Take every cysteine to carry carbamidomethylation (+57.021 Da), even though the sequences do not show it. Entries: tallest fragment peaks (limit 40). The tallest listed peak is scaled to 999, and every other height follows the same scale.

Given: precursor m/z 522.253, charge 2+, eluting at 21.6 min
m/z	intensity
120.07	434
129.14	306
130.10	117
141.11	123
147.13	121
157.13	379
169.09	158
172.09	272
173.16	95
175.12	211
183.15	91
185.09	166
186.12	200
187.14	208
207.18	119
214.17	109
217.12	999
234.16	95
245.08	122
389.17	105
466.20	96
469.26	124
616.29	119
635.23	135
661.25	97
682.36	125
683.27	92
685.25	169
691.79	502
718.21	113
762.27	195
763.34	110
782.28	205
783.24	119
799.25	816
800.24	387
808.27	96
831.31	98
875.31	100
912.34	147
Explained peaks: y1 +R 175.12; y3 +FF 469.26; y5 +SE 685.25; y6 +N 799.25; y7 +I 912.34; b2 +MI 245.08; y1-H2O 157.13; y6-NH3 782.28; a2 217.12; Imm-F 120.07; y6-NH3 iso1 783.24; y6 iso1 800.24
Candidate: MINSEFFR
Chance of being right: 0.99
Formula: C47H70N12O13S
Theoretical neutral mass: 1042.4906 Da
Measured neutral mass: 1042.491 Da
Residues the ladder does not order: S4-E5

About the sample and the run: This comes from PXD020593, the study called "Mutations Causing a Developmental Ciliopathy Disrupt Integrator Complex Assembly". Organisms in this study: Drosophila melanogaster and Homo sapiens. Protein cleavage by trypsin. Measured on Orbitrap Fusion. Low-resolution MS/MS; allow 0.5 m/z on fragment masses.